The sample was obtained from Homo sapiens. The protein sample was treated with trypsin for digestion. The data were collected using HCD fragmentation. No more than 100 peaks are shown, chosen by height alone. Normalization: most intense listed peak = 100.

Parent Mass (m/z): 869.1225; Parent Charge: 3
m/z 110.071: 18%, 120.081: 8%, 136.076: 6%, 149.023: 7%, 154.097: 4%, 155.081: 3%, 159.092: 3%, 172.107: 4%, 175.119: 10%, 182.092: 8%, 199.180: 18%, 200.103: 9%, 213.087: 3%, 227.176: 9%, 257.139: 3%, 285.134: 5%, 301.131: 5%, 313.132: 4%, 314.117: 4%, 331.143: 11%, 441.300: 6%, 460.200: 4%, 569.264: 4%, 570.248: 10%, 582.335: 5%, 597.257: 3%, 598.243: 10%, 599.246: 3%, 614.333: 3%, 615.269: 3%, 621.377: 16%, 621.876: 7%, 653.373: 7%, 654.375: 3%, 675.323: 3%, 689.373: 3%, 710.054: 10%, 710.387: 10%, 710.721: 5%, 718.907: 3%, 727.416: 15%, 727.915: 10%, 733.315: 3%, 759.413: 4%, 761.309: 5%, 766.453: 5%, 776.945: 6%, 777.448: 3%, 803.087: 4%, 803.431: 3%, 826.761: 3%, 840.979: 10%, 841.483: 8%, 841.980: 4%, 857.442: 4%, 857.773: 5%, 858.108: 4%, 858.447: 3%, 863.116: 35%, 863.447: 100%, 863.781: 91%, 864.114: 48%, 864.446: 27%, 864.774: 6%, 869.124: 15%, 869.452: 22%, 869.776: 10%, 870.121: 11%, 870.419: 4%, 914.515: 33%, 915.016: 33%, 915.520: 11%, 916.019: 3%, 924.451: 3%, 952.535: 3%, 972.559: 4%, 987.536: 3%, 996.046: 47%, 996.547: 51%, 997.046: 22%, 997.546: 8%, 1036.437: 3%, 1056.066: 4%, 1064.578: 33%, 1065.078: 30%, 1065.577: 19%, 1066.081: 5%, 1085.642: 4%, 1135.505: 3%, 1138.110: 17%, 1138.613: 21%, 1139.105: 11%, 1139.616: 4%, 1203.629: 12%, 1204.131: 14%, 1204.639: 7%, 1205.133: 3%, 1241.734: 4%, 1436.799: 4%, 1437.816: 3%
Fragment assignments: 175.119 is y1; 689.373 is y5; 972.559 is y8; 1085.642 is y9; 621.377 is y10²⁺; 727.416 is y12²⁺; 776.945 is y13²⁺; 840.979 is y14²⁺; 914.515 is y15²⁺; 996.046 is y16²⁺; 1064.578 is y17²⁺; 1138.110 is y18²⁺; 1203.629 is y19²⁺; 200.103 is b2; 331.143 is b3; 615.269 is b5; 1436.799 is y12-NH3; 718.907 is y12-NH3²⁺; 987.536 is y16-NH3²⁺; 1056.066 is y17-NH3²⁺; 182.092 is b2-H2O; 313.132 is b3-H2O; 314.117 is b3-NH3; 460.200 is b4-H2O; 597.257 is b5-H2O; 598.243 is b5-NH3; 761.309 is b6-NH3; 1036.437 is b8-NH3; 1135.505 is b9-NH3; 172.107 is a2; 863.116 is parent-H2O³⁺; 863.447 is parent-NH3³⁺; 869.124 is parent³⁺; 199.180 is IL-CO internal; 213.087 is PD internal; 227.176 is IL internal; 257.139 is FH-CO internal; 285.134 is FH internal; 301.131 is HY internal; 110.071 is H immonium; 120.081 is F immonium; 136.076 is Y immonium; 599.246 is b5-NH3 M+1; 621.876 is y10²⁺ M+1; 727.915 is y12²⁺ M+1; 777.448 is y13²⁺ M+1; 841.483 is y14²⁺ M+1; 841.980 is y14²⁺ M+2; 863.781 is parent-NH3³⁺ M+1; 864.114 is parent-NH3³⁺ M+2; 864.446 is parent-NH3³⁺ M+3; 869.452 is parent³⁺ M+1; 915.016 is y15²⁺ M+1; 915.520 is y15²⁺ M+2; 916.019 is y15²⁺ M+3; 996.547 is y16²⁺ M+1; 997.046 is y16²⁺ M+2; 997.546 is y16²⁺ M+3; 1065.078 is y17²⁺ M+1; 1065.577 is y17²⁺ M+2; 1066.081 is y17²⁺ M+3; 1138.613 is y18²⁺ M+1; 1139.105 is y18²⁺ M+2; 1139.616 is y18²⁺ M+3; 1204.131 is y19²⁺ M+1; 1204.639 is y19²⁺ M+2; 1205.133 is y19²⁺ M+3
Putative IDs:
1. QAMFHYFQVPDRLGILTHLYR (secure)
Mods: none | Molecular formula: C122H181N33O29S | Precursor mass error: +1.3 ppm | Intensity explained: 86% | Backbone bonds with an ion: 13 of 20 | Source protein: N-acetyl-D-glucosamine kinase (NAGK, Q9UJ70) | Residues the ladder does not order: Q1-A2, P10-D11, G14-L16, T17-Y20